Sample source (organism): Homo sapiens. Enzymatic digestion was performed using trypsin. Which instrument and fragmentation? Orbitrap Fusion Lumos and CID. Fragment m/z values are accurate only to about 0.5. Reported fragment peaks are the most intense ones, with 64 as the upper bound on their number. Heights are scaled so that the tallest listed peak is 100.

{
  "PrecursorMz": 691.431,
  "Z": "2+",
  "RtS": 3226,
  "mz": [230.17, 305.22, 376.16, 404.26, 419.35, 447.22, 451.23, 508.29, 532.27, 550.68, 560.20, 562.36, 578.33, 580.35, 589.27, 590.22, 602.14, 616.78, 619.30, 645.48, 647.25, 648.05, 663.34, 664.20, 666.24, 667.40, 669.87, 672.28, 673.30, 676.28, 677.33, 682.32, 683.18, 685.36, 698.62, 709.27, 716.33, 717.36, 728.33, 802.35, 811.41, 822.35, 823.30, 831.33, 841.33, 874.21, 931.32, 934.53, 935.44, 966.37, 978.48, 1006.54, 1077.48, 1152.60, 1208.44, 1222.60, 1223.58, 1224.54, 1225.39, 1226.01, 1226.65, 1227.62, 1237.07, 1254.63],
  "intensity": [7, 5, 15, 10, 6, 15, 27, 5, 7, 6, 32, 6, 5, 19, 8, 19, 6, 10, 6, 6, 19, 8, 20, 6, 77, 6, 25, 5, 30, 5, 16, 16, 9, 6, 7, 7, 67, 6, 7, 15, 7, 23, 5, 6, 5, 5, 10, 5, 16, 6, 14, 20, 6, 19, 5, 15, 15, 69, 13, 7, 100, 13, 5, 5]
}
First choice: [+304.2071]-AAILEEK[+304.2071] 99%
Modifications: a TMTpro tag on the N-terminus and a TMTpro tag on K7
Chemical formula: C50[13C]14H110N10[15N]4O18
Share of listed intensity explained: 27%
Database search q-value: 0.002
Precursor neutral mass: 1380.847 Da
Assigned peaks: {"y1": 451.23, "y2": 580.35, "y3": 709.27, "y4": 822.35, "y5": 935.44, "y6": 1006.54, "b1": 376.16, "b2": 447.22, "b3": 560.20, "b4": 673.30, "b5": 802.35, "b6": 931.32, "a3": 532.27, "precursor-H2O++": 682.32, "y4 isotope": 823.30}